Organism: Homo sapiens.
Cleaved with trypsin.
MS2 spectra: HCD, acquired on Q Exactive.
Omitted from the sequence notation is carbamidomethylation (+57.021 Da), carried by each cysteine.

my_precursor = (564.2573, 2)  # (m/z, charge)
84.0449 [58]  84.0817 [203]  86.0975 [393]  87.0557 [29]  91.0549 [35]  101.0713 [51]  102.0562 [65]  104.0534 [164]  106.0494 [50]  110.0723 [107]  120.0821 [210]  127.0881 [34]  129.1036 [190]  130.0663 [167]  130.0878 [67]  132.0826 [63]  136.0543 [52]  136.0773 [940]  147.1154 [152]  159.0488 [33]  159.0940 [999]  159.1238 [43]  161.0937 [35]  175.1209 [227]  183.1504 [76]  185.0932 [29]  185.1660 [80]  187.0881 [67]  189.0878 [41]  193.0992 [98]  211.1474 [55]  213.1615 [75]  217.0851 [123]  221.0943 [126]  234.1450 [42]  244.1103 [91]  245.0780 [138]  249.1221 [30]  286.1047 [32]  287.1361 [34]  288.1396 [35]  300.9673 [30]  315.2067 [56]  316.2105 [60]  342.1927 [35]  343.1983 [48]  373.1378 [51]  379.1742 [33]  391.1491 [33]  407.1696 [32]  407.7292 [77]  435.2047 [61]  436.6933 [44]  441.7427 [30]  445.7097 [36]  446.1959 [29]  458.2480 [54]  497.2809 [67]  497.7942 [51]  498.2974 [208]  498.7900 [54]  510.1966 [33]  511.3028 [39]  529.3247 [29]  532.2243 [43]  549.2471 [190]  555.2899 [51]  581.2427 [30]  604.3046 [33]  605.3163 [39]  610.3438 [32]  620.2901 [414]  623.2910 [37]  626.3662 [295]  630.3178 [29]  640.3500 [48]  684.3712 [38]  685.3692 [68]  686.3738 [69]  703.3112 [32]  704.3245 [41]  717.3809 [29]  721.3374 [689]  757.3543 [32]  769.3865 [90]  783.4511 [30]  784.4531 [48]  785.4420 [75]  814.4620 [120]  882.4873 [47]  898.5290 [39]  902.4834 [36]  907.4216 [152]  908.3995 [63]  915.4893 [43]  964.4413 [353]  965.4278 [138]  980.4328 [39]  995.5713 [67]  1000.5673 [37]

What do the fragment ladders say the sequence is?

Neutral mass 1126.500 Da (precursor m/z 564.2573, 2+).

The y series is read from the C-terminus and starts from water plus a proton (19.018):
y1 175.1209: +156.1031 = R
y3 435.2047: +260.0838 = possibly E + M (order not shown)
y4 549.2471: +114.0424 = N
y5 620.2901: +71.0430 = A
y6 721.3374: +101.0473 = T
y7 907.4216: +186.0842 = W
y8 964.4413: +57.0197 = G
Mass difference, last y ion to MH+: 163.07 = Y

From a start of one proton (1.007), the b ions read from the N-terminal end:
b2 221.0943: +220.0870 = possibly G + Y (order not shown)
b3 407.1696: +186.0753 = W

The steps fix YGWTAN<gap 260.0838>R, where a mass stands for residues that they leave open.

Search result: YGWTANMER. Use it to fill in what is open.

ME weighs 260.083, for the gap of 260.0838.
The whole peptide comes to 1126.487 Da, against 1126.500 measured.

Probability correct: 0.99
Annotated peaks: {"84.0449": "imm E-H2O", "87.0557": "imm N", "102.0562": "imm E", "104.0534": "imm M", "136.0773": "imm Y", "159.0940": "imm W", "175.1209": "y1+", "193.0992": "a2+", "221.0943": "b2+", "244.1103": "GW internal", "287.1361": "y2-NH3+", "288.1396": "WT internal", "379.1742": "a3+", "407.1696": "b3+", "435.2047": "y3+", "532.2243": "y4-NH3+", "549.2471": "y4+", "620.2901": "y5+", "721.3374": "y6+", "907.4216": "y7+", "964.4413": "y8+"}